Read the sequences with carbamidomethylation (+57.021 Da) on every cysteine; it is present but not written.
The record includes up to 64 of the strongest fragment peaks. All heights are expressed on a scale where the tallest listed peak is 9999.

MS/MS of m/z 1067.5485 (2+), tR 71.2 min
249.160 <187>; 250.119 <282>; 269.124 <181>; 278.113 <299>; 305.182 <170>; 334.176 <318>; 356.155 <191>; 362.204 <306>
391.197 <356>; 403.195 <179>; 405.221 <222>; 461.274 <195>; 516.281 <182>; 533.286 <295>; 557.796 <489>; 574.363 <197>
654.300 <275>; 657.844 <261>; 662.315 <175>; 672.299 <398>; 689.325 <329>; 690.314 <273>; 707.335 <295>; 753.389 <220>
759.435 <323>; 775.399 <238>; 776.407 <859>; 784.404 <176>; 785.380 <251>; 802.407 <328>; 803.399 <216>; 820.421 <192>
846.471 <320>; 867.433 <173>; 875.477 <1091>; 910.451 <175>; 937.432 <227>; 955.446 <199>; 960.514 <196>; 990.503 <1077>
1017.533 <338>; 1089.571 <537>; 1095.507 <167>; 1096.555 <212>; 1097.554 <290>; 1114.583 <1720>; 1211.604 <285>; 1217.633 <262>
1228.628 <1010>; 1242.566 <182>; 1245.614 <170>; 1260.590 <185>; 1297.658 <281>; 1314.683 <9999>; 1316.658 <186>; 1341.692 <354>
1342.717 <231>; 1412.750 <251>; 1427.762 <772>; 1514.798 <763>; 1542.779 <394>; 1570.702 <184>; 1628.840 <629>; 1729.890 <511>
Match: YGIATNSLPQVDVGSVQVMR
Certainty: 99%
PTMs: none
Calculated monoisotopic mass: 2133.0888 Da
Intensity explained: 58%
Cleavages seen: 11 of 19
Source protein: TonB-dependent receptor domain protein (PBR_0805, D8E0I0)
Residues: 177-196
Measured neutral mass: 2133.082 Da
Residues the ladder does not order: Y1-I3, A4-T5, G14-V16, Q17-R20
Fragment ions: 334.176 = b3 | 533.286 = y4 | 657.844 = y12++ | 689.325 = b7-H2O | 690.314 = b7-NH3 | 707.335 = b7 | 776.407 = y7 | 802.407 = b8-H2O | 803.399 = b8-NH3 | 820.421 = b8 | 875.477 = y8 | 990.503 = y9 | 1089.571 = y10 | 1217.633 = y11 | 1297.658 = y12-NH3 | 1314.683 = y12 | 1427.762 = y13 | 1514.798 = y14 | 1628.840 = y15

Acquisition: Source organism: Segatella baroniae B14. Protein extraction, SDS-PAGE, in-gel tryptic digest, STAGE tips; nano-LC (C18, 110 min gradient) on Q Exactive HF-X, label-free quantification with MaxQuant. The protease used was trypsin. Ion dissociation was performed by HCD.